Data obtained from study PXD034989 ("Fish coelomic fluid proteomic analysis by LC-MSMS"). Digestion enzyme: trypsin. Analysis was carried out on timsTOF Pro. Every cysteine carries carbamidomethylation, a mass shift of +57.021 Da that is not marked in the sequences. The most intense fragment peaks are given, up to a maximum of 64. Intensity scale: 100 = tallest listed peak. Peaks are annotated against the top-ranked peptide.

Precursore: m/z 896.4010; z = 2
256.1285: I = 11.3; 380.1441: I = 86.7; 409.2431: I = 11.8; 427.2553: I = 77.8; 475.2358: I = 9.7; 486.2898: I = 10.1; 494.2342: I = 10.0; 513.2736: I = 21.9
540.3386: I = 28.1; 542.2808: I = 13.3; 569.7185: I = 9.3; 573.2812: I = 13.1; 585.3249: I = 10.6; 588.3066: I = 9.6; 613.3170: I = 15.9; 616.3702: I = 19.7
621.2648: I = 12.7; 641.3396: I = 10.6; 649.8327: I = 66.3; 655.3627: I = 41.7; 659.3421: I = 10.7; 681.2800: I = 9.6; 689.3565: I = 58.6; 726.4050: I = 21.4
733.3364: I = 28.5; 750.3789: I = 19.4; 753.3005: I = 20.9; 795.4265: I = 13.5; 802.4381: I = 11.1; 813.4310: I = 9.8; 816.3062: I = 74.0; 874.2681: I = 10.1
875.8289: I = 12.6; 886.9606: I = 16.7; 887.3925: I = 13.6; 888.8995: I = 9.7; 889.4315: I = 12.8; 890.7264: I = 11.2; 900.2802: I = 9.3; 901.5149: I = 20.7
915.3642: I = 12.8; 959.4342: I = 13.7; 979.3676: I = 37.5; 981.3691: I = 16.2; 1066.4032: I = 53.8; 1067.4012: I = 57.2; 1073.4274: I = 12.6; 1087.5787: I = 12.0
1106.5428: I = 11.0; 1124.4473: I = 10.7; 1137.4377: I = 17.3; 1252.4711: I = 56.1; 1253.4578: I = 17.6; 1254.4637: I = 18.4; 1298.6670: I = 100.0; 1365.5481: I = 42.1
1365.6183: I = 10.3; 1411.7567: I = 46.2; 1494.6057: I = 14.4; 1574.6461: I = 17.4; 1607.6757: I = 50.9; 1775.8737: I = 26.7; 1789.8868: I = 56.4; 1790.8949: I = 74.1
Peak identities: 816.3062 [y6], 979.3676 [y7 +Y], 1066.4032 [y8 +S], 1137.4377 [y9 +A], 1252.4711 [y10 +D], 1365.5481 [y11 +L], 1494.6057 [y12 +E], 1607.6757 [y13 +L], 427.2553 [b4], 540.3386 [b5 +L], 655.3627 [b6 +D], 726.4050 [b7 +A], 813.4310 [b8 +S], 621.2648 [y5-CH4SO], 915.3642 [y7-CH4SO], 409.2431 [b4-H2O], 795.4265 [b8-H2O], 1365.6183 [b12-H2O], 887.3925 [parent-H2O++], 1067.4012 [y8 iso1]
Call: ALLELDASYMM[Oxidation]EM[Oxidation]SR - about even, 40%; else ALLELDASYM[Oxidation]M[Oxidation]EMSR - less likely, 35%; else ALLELDASYM[Oxidation]MEM[Oxidation]SR - less likely, 25%